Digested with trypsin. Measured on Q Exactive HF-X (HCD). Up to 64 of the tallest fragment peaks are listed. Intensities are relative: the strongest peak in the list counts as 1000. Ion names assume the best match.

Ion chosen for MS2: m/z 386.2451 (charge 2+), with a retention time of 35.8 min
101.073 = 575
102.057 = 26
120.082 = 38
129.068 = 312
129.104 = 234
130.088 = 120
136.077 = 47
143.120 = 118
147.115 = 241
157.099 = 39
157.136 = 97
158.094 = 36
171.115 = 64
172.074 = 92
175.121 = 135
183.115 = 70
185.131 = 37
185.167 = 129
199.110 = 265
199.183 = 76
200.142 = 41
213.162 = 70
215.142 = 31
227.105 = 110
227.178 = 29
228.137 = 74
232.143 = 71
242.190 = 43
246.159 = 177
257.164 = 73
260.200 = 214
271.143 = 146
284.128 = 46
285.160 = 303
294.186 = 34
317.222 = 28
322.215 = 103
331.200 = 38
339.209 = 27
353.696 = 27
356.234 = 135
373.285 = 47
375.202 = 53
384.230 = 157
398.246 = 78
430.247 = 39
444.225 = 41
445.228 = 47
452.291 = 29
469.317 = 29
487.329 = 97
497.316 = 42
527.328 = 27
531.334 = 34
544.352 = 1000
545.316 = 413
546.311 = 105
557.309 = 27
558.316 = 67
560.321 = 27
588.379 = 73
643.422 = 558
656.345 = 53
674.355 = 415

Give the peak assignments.
147.115 is y1 +K; 260.200 is y2 +I; 373.285 is y3 +I; 487.329 is y4 +N; 544.352 is y5 +G; 643.422 is y6 +V; 322.215 is y6^2+; 129.068 is b2 +GA; 228.137 is b3 +V; 285.160 is b4 +G; 129.104 is y1-H2O; 130.088 is y1-NH3; 242.190 is y2-H2O; 469.317 is y4-H2O; 527.328 is y5-NH3; 101.073 is a2; 200.142 is a3; 257.164 is a4; 143.120 is internal-AV-CO; 157.099 is internal-VG; 171.115 is internal-AV; 172.074 is internal-GN; 199.183 is internal-II-CO; 227.178 is internal-II; 271.143 is internal-VGN; 384.230 is internal-VGNI; 398.246 is internal-GNII

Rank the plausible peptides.
GAVGNIIK
Assignment confidence: 0.99
Could also be: none in contention

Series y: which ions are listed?
y1, y2, y3, y4, y5 and y6.